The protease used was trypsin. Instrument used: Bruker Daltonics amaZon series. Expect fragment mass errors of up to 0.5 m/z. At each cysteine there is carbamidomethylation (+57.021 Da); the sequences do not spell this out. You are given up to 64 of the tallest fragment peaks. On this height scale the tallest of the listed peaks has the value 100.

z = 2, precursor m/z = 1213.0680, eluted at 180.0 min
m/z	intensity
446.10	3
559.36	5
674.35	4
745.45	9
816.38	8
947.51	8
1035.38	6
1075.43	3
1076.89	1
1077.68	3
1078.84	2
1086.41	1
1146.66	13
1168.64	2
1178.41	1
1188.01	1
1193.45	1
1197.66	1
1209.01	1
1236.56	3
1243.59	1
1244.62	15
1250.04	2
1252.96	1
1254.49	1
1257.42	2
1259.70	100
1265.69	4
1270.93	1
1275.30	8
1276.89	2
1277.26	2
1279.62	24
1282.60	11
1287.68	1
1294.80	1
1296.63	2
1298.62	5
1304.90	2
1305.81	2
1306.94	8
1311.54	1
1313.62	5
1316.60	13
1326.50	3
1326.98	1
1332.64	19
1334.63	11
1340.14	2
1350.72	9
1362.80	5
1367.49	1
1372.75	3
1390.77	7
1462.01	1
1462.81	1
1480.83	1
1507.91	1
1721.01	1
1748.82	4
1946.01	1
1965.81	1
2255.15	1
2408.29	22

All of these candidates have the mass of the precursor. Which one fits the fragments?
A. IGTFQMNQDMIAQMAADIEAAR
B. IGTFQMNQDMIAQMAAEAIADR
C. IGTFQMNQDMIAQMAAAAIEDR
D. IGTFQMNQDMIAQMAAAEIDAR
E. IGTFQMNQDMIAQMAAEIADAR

A fits best. Count of matched b and y ions: 15 for A, 13 for B, 13 for C, 13 for D and 13 for E.

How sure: very high
Interpreted peaks: [(446.10, "y4"), (559.36, "y5"), (674.35, "y6"), (745.45, "y7"), (816.38, "y8"), (947.51, "y9"), (1035.38, "b9"), (1075.43, "y10"), (1077.68, "y19(2+)"), (1146.66, "y11"), (1259.70, "y12"), (1279.62, "b11"), (1332.64, "b12-18"), (1350.72, "b12"), (1372.75, "y13-18"), (1390.77, "y13")]